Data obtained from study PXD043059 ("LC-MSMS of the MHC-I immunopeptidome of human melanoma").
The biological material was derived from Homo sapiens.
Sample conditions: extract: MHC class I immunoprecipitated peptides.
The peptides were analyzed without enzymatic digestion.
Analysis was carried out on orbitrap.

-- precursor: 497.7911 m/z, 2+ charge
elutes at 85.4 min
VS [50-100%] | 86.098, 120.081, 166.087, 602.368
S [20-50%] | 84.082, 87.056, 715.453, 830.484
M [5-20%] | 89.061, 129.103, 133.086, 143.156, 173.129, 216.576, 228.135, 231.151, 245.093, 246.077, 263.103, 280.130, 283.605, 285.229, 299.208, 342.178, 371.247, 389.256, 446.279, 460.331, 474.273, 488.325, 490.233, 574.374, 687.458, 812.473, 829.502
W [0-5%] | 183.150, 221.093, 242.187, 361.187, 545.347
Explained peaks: y1 at 166.09 | y2 at 280.13 | b2 at 242.19 | b3 at 389.26 | b4 at 488.33 | b5 at 545.35 | b6 at 602.37 | b7 at 715.45 | b8 at 829.50 | y2-17 at 263.10 | y5-17 at 490.23 | b3-18 at 371.25 | b8-17 at 812.47 | a4 at 460.33 | a6 at 574.37 | a7 at 687.46 | int LN at 228.14 | int GGLN at 342.18 | int FVGG at 361.19 | imm. K-17 at 84.08 | imm. L/I at 86.10 | imm. N at 87.06 | imm. F at 120.08
Proposed peptide: KLFVGGLNF
How sure: high, 99%
PTMs: none
Molecular formula: C49H75N11O11
Calculated monoisotopic mass: 993.5648 Da
Share of listed intensity explained: 76%
Bonds covered: 7 of 8
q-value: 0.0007
Organism: Homo sapiens
Measured neutral mass: 993.568 Da